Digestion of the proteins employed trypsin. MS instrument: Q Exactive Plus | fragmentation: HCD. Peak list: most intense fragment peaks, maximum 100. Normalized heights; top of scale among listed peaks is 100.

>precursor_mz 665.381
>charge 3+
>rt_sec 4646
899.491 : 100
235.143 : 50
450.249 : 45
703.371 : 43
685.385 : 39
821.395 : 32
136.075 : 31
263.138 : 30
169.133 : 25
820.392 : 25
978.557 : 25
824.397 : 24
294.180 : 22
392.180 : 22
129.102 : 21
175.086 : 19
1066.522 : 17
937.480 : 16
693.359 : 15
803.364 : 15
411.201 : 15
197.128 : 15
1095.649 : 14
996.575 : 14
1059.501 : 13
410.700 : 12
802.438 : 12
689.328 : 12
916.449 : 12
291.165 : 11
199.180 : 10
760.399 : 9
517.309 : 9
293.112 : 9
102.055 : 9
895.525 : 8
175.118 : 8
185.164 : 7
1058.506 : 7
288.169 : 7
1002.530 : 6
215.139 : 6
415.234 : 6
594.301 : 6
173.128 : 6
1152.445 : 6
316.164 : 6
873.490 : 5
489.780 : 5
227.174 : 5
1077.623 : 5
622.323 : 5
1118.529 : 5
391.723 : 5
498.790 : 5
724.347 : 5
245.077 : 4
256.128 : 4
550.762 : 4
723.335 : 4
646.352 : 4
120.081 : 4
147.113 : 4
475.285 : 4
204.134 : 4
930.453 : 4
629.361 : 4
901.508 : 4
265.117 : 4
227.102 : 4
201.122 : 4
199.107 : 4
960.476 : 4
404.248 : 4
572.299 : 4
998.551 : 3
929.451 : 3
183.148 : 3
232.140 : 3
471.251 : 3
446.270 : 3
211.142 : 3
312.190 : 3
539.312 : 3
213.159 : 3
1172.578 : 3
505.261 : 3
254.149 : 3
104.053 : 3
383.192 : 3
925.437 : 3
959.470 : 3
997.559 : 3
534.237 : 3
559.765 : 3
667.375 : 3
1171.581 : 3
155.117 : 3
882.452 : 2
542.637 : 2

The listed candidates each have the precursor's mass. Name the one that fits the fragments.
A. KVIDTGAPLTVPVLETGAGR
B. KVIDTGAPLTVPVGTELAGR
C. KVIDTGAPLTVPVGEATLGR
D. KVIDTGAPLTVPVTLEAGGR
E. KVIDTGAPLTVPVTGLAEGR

The answer is C, KVIDTGAPLTVPVGEATLGR. How many b and y ions match? 13 for A, 14 for B, 16 for C, 13 for D and 13 for E.

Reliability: secure
Peak labels: 899.49: y9, 450.25: y9++, 703.37: y7, 685.39: b7, 978.56: b10-H2O, 294.18: internal-PLT-H2O, 1095.65: b11, 996.58: b10, 802.44: y8, 517.31: y5, 102.06: imm(E), 895.53: b9, 175.12: y1, 873.49: b18-NH3++, 489.78: b10-H2O++, 1077.62: b11-H2O, 391.72: b8++, 498.79: b10++, 646.35: y6, 901.51: b19-H2O++, 998.55: y10, 232.14: y2, 446.27: y4, 211.14: b2-NH3, 312.19: internal-PLT, 539.31: b5-H2O, 254.15: internal-PVG, 383.19: internal-PVGE, 997.56: prec++, 667.38: b7-H2O